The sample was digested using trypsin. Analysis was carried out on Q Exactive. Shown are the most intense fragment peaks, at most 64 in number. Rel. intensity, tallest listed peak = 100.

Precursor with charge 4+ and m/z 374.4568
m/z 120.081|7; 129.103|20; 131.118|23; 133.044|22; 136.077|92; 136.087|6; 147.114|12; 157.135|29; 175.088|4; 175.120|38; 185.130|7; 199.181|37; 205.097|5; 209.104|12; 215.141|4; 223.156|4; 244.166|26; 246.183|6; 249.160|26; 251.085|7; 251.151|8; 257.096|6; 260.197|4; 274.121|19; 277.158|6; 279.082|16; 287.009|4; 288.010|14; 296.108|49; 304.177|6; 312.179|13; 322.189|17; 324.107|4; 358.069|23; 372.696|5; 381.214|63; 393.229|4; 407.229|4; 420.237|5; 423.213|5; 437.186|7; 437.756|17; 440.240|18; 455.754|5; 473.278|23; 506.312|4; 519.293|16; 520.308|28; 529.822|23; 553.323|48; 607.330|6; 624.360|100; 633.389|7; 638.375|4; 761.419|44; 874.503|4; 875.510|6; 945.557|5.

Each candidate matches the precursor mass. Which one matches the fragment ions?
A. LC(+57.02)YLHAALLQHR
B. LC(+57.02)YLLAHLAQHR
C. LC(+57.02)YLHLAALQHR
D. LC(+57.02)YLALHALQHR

Best fit: D
The counts of b and y ions that match are 8 for A, 10 for B, 9 for C and 13 for D.

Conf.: high, 99%
Peak annotations: 133.04 imm. C(cam), 136.08 imm. Y, 157.14 internal LA-CO, 175.12 y(1), 185.13 internal LA, 209.10 internal HA, 223.16 internal LH-CO, 249.16 internal YL-CO, 251.15 internal LH, 274.12 b(2), 277.16 internal YL, 312.18 y(2), 322.19 internal ALH, 372.70 y(6)-NH3++, 381.21 y(6)++, 393.23 internal ALHA, 423.21 y(3)-NH3, 437.19 b(3), 437.76 y(7)++, 440.24 y(3), 473.28 y(8)++, 529.82 y(9)++, 553.32 y(4), 607.33 y(5)-NH3, 624.36 y(5), 761.42 y(6), 874.50 y(7)